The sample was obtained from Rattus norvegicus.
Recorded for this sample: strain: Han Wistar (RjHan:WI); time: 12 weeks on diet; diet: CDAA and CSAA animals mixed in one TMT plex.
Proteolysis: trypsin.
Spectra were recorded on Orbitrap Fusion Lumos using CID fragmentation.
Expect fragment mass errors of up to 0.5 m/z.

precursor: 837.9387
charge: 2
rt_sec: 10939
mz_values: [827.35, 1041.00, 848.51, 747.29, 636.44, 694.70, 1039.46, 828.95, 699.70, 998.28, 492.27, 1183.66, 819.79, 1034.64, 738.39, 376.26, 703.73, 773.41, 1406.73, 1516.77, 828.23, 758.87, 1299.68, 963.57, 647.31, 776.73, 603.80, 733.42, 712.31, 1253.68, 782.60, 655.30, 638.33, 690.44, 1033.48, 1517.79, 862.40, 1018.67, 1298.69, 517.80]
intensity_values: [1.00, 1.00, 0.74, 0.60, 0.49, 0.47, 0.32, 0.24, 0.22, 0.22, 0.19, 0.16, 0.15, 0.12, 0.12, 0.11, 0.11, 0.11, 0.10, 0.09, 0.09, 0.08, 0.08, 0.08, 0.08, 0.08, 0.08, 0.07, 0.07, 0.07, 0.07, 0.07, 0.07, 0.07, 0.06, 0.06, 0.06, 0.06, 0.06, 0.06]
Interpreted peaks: y1 +K[TMT6plex] = 376.26, y3 +FI = 636.44, y5 +PD = 848.51, y6 +D = 963.57, y8 +YG = 1183.66, y9 +D = 1298.69, b2 +[TMT6plex]-FD = 492.27, b3 +Y = 655.30, b4 +G = 712.31, b5 +D = 827.35, b7 +PD = 1039.46, b9 +FI = 1299.68, y4-18 = 733.42, b3-17 = 638.33, prec-18(2+) = 828.95, b5 isotope = 828.23
Match: [TMT6plex]-FDYGDPDFIK[TMT6plex] (99%)
Molecular formula: C74[13C]8H117N13[15N]2O22 | Theoretical neutral mass: 1673.8707 Da | Precursor error: -4.7 ppm | Matched intensity: 48% | Species: Rattus norvegicus | Order not shown by the fragments: P6-D7, F8-I9